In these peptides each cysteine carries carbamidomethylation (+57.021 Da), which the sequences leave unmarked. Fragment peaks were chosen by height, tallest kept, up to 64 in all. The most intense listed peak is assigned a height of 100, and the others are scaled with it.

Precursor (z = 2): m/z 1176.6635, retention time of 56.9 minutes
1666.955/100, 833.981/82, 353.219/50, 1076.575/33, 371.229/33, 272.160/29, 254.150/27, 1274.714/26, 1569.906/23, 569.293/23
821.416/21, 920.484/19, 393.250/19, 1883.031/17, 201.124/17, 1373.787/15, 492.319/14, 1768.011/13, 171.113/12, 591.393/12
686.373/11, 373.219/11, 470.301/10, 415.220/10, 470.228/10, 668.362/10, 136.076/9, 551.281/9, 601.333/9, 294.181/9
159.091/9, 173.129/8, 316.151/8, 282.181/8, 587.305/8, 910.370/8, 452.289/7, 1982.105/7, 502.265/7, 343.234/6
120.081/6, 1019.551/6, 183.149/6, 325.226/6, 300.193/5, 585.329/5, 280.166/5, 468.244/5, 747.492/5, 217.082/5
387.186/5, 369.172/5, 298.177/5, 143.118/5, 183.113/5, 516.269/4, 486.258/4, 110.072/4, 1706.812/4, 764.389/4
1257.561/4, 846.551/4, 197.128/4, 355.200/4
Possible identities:
- AVTVVDTPPVVVVGVVGYVETPR, probability 99%
Modifications: none
Precursor mass error: +1.0 ppm
Share of listed intensity explained: 82%
Backbone bonds with an ion: 17 of 22
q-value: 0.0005
Source protein: Large ribosomal subunit protein uL3 (RPL3, P14126)
Position in protein: 75-97
Protein's organism: Saccharomyces cerevisiae
Observed mass: 2351.312 Da
Stretches of unproven order: A1-V2, P9-V10, T21-R23
Assignments:
136.08,Y immonium
143.12,a2
171.11,b2
173.13,VT-CO internal
183.11,VT-H2O internal
197.13,PV internal
201.12,VT internal
217.08,DT internal
254.15,b3-H2O
272.16,b3
282.18,VTV-H2O internal
294.18,PPV internal
300.19,VTV internal
316.15,VDT internal
343.23,a4
353.22,b4-H2O
371.23,b4
373.22,y3
393.25,PPVV internal
415.22,TVVD internal
452.29,b5-H2O
470.30,b5
492.32,PPVVV internal
502.27,y4
585.33,b6
601.33,y5
668.36,b7-H2O
686.37,b7
764.39,y6
821.42,y7
833.98,y16++
920.48,y8
1019.55,y9
1076.58,y10
1274.71,y12
1373.79,y13
1569.91,y15
1666.96,y16
1768.01,y17
1883.03,y18
1982.11,y19

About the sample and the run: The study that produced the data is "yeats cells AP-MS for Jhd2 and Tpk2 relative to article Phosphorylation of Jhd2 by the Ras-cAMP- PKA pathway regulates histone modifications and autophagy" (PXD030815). The sample comes from Saccharomyces cerevisiae. Recorded for this sample: material: affinity-purified protein complexes from cell lysate; medium: YPD rich medium; time: grown to OD600 1.0; extract: anti-FLAG or IgG bead affinity purification, on-bead trypsin digest. For digestion, trypsin was used. Spectra were acquired by HCD fragmentation; the instrument was Q Exactive HF.